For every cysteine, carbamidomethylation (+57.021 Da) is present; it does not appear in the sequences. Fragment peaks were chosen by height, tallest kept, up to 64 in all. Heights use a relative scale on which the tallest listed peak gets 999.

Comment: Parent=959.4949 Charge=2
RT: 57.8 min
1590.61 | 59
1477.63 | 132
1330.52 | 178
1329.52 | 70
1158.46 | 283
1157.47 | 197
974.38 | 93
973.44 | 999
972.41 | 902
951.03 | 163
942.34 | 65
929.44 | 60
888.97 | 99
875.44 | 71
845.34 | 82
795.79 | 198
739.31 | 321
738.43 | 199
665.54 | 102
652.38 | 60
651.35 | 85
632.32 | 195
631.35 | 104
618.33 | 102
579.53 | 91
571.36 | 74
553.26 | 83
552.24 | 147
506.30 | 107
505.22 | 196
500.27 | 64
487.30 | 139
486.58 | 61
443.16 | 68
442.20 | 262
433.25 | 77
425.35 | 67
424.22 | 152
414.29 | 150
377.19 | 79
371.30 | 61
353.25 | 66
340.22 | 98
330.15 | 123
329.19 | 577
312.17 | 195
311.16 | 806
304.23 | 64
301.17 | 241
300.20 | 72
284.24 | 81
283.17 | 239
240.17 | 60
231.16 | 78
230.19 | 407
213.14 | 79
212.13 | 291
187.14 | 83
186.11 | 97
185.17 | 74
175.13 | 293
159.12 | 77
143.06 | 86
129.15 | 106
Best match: AASVIFGDGKPHSVTFER
Assignment confidence: very high
Mods: none; Monoisotopic mass: 1916.9745 Da; Precursor mass error: +0.4 ppm; Explained intensity: 56%; Cleavages seen: 13 of 17; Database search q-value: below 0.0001; From protein: Uncharacterized protein (SPN3US_0201, G5DEU4); Organism: Salmonella phage; Stretches of unproven order: G7-D8, G9-K10, T15-F16
Fragment assignments: 175.13 -> y1 | 304.23 -> y2 | 552.24 -> y4 | 651.35 -> y5 | 738.43 -> y6 | 875.44 -> y7 | 972.41 -> y8 | 1157.47 -> y10 | 579.53 -> y10++ | 1329.52 -> y12 | 665.54 -> y12++ | 739.31 -> y13++ | 795.79 -> y14++ | 845.34 -> y15++ | 143.06 -> b2 | 230.19 -> b3 | 329.19 -> b4 | 442.20 -> b5 | 433.25 -> y3-H2O | 212.13 -> b3-H2O | 311.16 -> b4-H2O | 424.22 -> b5-H2O | 571.36 -> b6-H2O | 929.44 -> b10-NH3 | 301.17 -> a4 | 414.29 -> a5 | 618.33 -> a7 | 443.16 -> b5 isotope

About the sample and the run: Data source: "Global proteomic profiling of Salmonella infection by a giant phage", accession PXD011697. Material from Salmonella phage SPN3US was analysed. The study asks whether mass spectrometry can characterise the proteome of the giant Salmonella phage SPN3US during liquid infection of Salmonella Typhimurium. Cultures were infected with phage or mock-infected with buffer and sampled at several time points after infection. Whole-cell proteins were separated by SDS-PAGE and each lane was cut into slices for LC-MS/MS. The sample: material: cells; medium: M9CA medium with glucose. Digestion was done with trypsin. The instrument in this experiment was Orbitrap Fusion Lumos. MS2 resolution: low (0.5 m/z tolerance).